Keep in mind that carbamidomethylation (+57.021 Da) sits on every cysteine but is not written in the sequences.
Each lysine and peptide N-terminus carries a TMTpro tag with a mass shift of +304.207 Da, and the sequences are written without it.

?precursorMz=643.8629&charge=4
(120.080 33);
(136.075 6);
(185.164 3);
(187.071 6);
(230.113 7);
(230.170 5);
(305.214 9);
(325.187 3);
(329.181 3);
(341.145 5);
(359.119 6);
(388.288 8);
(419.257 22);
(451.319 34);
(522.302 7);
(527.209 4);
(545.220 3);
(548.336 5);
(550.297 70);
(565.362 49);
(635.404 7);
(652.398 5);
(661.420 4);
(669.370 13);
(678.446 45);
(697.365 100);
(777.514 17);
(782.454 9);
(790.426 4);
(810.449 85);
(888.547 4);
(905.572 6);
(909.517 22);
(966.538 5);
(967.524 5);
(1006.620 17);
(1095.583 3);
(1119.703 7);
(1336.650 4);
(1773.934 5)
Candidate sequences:
1) NMFLVGEGDSVITQVLNK [99%]
Modifications: only the fixed ones | Molecular formula: C102[13C]14H192N24[15N]4O34S | Calculated mass: 2571.4228 Da | Mass error: -0.1 ppm | Bond coverage: 14 of 17
Ion assignments:
120.080	imm F
187.071	int(GE)
230.113	int(TQ)
305.214	intact tag
329.181	int(TQV)
359.119	int(GEGD)
419.257	b1
451.319	y1
522.302	a2
548.336	y2-NH3
550.297	b2
565.362	y2
661.420	y3-NH3
669.370	a3
678.446	y3
697.365	b3
777.514	y4
782.454	a4
810.449	b4
888.547	y5-NH3
905.572	y5
909.517	b5
966.538	b6
1006.620	y6
1095.583	b7
1119.703	y7
1336.650	b10-H2O

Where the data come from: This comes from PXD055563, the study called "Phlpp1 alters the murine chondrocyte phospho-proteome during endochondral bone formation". Organism: Mus musculus. Cleavage enzyme: trypsin. Instrument used: Orbitrap Fusion Lumos.